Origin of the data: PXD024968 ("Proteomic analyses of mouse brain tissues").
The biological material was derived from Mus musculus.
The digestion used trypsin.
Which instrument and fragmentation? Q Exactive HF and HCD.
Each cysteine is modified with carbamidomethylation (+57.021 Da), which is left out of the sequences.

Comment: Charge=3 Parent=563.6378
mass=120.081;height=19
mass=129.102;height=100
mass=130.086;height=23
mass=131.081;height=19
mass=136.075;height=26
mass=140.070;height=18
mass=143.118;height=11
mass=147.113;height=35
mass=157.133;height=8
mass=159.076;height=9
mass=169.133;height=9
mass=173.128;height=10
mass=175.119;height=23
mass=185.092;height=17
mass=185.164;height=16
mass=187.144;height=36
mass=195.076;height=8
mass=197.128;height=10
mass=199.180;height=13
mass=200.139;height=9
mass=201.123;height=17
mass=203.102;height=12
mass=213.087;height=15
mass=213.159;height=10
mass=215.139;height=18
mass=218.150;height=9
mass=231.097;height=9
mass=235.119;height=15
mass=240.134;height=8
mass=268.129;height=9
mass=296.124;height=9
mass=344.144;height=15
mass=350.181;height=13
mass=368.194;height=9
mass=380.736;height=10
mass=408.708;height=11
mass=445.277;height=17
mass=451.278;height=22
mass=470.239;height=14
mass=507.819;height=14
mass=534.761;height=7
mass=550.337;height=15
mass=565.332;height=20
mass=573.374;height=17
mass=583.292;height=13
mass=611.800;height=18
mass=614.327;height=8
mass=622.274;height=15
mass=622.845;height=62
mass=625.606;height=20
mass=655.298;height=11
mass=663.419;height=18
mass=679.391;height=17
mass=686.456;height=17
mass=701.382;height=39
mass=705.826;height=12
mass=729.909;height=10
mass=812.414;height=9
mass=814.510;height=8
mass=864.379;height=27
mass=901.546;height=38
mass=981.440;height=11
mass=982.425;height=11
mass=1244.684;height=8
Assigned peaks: 147.113 -> y1, 445.277 -> y4, 573.374 -> y5, 686.456 -> y6, 814.510 -> y7, 901.546 -> y8, 451.278 -> y8 2+, 507.819 -> y9 2+, 565.332 -> y10 2+, 1244.684 -> y11, 622.845 -> y11 2+, 679.391 -> y12 2+, 729.909 -> y13 2+, 231.097 -> b2, 129.102 -> y1-H2O, 130.086 -> y1-NH3, 614.327 -> y11-NH3 2+, 213.087 -> b2-H2O, 203.102 -> a2, 344.144 -> internal LDD
Likeliest peptide: ETTLDDISQIKAQVK
Probability: 99%
PTMs: none | Elemental formula: C72H125N19O27 | Bonds covered: 11 of 14 | Organism: Mus musculus